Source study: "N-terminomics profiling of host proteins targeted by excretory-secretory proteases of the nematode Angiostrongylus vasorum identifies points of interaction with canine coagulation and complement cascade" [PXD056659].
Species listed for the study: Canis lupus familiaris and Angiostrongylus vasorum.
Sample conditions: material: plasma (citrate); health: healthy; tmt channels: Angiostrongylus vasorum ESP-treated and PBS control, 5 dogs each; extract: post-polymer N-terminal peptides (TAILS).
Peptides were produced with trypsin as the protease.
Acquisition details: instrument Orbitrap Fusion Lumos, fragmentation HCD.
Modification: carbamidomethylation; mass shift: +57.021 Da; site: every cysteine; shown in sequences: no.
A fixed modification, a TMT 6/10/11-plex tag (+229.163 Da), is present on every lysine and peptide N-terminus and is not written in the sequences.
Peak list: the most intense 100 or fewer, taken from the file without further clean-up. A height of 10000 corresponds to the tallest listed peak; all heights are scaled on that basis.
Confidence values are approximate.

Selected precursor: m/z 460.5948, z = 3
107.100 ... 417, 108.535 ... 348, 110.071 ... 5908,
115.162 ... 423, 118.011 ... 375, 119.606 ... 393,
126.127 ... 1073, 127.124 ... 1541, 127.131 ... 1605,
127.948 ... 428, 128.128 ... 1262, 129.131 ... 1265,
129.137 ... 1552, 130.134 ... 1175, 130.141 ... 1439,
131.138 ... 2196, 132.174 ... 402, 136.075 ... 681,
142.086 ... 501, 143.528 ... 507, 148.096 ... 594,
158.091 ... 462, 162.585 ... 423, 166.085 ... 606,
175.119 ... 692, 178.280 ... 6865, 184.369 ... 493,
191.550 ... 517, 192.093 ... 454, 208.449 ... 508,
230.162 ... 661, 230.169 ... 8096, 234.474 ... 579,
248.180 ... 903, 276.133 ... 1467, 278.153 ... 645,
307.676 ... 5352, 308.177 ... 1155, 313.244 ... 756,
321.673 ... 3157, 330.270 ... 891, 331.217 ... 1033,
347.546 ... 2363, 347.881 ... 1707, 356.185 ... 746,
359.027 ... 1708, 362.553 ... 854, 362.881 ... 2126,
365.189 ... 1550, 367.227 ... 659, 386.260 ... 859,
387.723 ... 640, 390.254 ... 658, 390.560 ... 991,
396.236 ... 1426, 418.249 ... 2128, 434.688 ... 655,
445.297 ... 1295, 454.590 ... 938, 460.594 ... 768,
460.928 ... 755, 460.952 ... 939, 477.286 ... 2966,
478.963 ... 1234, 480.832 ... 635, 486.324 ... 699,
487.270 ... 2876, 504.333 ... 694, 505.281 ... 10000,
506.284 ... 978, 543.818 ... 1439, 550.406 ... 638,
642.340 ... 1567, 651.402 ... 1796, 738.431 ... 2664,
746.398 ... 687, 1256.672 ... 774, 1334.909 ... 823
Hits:
1) TSSHSKQF	confident, 99%
Modified residues: only the fixed ones; Chemical formula: C55[13C]8H100N14[15N]2O18; Monoisotopic mass: 1378.7611 Da; Backbone bonds with an ion: 7 of 7; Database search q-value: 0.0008; Neutral mass: 1378.763 Da
Annotation: 110.071 Imm-H, 126.127 tag reporter, 127.124 tag reporter, 127.131 tag reporter, 128.128 tag reporter, 129.131 tag reporter, 129.137 tag reporter, 130.134 tag reporter, 130.141 tag reporter, 131.138 tag reporter, 166.085 y1, 230.169 cleaved tag, 276.133 y2-H2O, 321.673 b4++, 331.217 b1, 356.185 b5-H2O++, 365.189 b5++, 390.254 a2, 418.249 b2, 445.297 internal SK, 454.590 prec-H2O+++, 460.594 prec+++, 460.928 prec+++ 13C, 477.286 a3, 486.324 internal KQ, 487.270 b3-H2O, 505.281 b3, 506.284 b3 13C, 543.818 b6++, 642.340 b4, 651.402 y3, 738.431 y4